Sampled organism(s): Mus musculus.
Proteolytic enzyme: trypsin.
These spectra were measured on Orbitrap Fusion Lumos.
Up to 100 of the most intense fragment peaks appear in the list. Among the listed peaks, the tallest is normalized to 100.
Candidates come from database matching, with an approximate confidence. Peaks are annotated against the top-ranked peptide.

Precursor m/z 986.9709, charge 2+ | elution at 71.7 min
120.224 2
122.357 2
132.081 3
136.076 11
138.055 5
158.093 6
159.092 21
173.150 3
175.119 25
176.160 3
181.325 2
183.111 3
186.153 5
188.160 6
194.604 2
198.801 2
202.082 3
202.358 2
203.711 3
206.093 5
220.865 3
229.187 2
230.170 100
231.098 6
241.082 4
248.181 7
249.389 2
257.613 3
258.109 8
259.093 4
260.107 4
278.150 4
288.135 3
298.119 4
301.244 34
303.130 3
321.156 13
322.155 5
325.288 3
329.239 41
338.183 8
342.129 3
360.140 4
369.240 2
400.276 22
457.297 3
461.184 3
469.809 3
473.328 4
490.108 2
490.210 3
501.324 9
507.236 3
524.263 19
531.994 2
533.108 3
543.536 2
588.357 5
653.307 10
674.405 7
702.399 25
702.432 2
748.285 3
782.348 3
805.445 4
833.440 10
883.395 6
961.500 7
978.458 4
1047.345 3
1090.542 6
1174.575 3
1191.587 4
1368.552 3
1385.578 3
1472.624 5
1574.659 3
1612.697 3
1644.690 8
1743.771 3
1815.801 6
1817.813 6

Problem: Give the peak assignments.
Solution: y(1) = 175.119; y(2) = 338.183; y(3) = 524.263; y(4) = 653.307; y(5) = 782.348; y(6) = 883.395; y(10) = 1385.578; y(11) = 1472.624; y(13) = 1644.690; b(1) = 329.239; b(2) = 400.276; b(3) = 501.324; b(4) = 588.357; b(5) = 702.399; b(6) = 833.440; b(7) = 961.500; b(8) = 1090.542; b(9) = 1191.587; y(1)-NH3 = 158.093; y(2)-NH3 = 321.156; y(3)-NH3 = 507.236; y(10)-NH3 = 1368.552; a(1) = 301.244; a(3) = 473.328; a(5) = 674.405; a(6) = 805.445; prec-NH3 2+ = 978.458; internal SN = 202.082; internal ET = 231.098; internal EE-H2O = 241.082; internal QE = 258.109; internal EE = 259.093; internal MQ = 260.107; internal TSN = 303.130; internal ETE-H2O = 342.129; internal ETE = 360.140; internal SNMQ = 461.184; immonium Y = 136.076; immonium W = 159.092; intact tag = 230.170

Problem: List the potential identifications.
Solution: (+229.16)-VATSNMQETEEWYR, probability 99%

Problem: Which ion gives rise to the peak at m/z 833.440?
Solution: m/z 833.440, ion b(6), the first 6 residues (VATSNM), charge 1+.